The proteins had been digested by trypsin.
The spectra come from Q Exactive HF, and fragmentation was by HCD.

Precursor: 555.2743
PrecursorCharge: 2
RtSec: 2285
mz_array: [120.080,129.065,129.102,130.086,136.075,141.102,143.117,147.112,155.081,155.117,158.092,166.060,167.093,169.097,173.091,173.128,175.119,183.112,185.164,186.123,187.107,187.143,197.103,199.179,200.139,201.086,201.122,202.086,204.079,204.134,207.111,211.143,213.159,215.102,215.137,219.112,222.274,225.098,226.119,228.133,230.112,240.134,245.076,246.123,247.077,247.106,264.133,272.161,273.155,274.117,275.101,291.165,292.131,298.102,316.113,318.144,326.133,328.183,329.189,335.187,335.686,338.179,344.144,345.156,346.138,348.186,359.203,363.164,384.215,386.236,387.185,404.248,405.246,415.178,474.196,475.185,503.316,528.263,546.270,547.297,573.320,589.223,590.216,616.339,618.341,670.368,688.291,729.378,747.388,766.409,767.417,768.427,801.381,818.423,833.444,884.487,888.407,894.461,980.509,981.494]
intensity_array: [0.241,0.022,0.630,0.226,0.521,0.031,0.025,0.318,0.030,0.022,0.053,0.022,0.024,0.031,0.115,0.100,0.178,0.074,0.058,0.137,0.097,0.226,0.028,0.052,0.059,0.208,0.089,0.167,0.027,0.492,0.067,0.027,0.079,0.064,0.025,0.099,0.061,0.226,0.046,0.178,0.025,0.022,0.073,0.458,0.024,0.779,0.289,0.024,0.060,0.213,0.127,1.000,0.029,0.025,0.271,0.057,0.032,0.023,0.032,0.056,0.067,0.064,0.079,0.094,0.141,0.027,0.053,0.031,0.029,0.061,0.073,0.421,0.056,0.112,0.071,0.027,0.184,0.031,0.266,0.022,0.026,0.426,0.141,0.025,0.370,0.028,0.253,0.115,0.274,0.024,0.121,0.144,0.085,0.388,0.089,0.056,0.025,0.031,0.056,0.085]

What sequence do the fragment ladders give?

The precursor, m/z 555.2743 with charge state 2+, has neutral mass 1108.534 Da.

y ladder as read from the C-terminus, with water plus a proton (19.018) as the base:
y1 147.112: +128.094 = K
y2 204.134: +57.022 = G
y3 291.165: +87.031 = S
y4 404.248: +113.083 = L/I
y5 503.316: +99.068 = V
y6 618.341: +115.025 = D
y7 747.388: +129.047 = E
y8 818.423: +71.035 = A
From the final y ion to the full peptide (MH+): 291.12 = tentatively Q + Y, order unknown

b series, N-terminal residue first, counted from a proton (1.007):
b2 292.131: +291.124 = tentatively Q + Y, order unknown
b3 363.164: +71.033 = A

What the steps support is <gap 291.124>AEDVLSGK; they leave the rest open. L = Leu or Ile.

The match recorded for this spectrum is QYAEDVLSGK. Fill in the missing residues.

QY accounts for the 291.124 gap (calc. 291.122).
Its calculated mass is 1108.540 Da, and the precursor gives 1108.534.

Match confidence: 99%
Interpreted peaks: 291.17 y3, 129.10 y1-H2O, 136.08 imm(Y), 204.13 y2, 589.22 b5-H2O, 404.25 y4, 818.42 y8, 618.34 y6, 147.11 y1, 264.13 a2, 747.39 y7, 316.11 int(AED), 546.27 p-H2O 2+, 688.29 b6-H2O, 130.09 y1-NH3, 274.12 b2-H2O, 201.09 int(AE), 503.32 y5, 346.14 b3-NH3, 186.12 y2-H2O, 275.10 b2-NH3, 173.09 int(AE-CO), 729.38 y7-H2O, 415.18 int(AEDV), 173.13 int(LS-CO), 187.11 y2-NH3, 345.16 b3-H2O, 201.12 int(LS), 801.38 b7-H2O, 213.16 int(VL), 344.14 int(EDV), 183.11 int(LS-H2O), 245.08 int(ED), 474.20 b4-H2O, 215.10 int(DV), 386.24 y4-H2O, 273.16 y3-H2O, 185.16 int(VL-CO), 326.13 int(EDV-H2O), 363.16 b3, 292.13 b2, 475.19 b4-NH3, 888.41 b8-H2O, 298.10 int(AED-H2O), 328.18 int(DVL)